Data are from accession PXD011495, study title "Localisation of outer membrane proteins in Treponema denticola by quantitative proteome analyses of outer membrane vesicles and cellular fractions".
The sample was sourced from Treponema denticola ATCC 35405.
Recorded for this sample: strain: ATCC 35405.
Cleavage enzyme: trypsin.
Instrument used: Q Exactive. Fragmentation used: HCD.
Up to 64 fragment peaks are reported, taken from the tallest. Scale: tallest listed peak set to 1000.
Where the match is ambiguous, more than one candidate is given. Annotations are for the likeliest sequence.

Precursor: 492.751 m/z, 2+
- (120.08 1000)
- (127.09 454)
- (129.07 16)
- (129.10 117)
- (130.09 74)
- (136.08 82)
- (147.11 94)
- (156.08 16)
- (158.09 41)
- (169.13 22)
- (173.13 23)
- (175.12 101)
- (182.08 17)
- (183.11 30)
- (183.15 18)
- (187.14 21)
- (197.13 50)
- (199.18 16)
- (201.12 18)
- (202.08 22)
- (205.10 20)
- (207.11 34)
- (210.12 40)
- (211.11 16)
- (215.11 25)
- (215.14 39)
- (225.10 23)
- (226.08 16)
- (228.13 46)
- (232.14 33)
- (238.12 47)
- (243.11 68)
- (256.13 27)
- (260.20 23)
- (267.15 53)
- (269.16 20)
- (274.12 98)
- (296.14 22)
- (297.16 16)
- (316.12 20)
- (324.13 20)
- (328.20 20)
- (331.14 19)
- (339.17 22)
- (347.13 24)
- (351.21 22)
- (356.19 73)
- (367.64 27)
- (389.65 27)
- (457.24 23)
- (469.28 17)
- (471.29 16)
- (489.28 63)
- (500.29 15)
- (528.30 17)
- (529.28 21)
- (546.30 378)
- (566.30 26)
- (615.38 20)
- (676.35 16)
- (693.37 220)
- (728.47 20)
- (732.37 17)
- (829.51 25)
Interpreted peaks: 175.12: y1, 232.14: y2, 489.28: y5, 546.30: y6, 693.37: y7, 158.09: y1-NH3, 215.11: y2-NH3, 328.20: y3-NH3, 274.12: b3-H2O, 173.13: SI-CO internal, 183.11: SI-H2O internal, 201.12: SI internal, 202.08: GGS internal, 205.10: FG internal, 120.08: imm. F
Possible peptides: {"GSFFGGSIGR": "secure, 99%"}
Mods: none
Calculated mass: 983.4825 Da
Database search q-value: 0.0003
Protein: TPM domain-containing protein (TDE_0956, Q73P43)
Protein positions: 228-237
Precursor neutral mass: 983.487 Da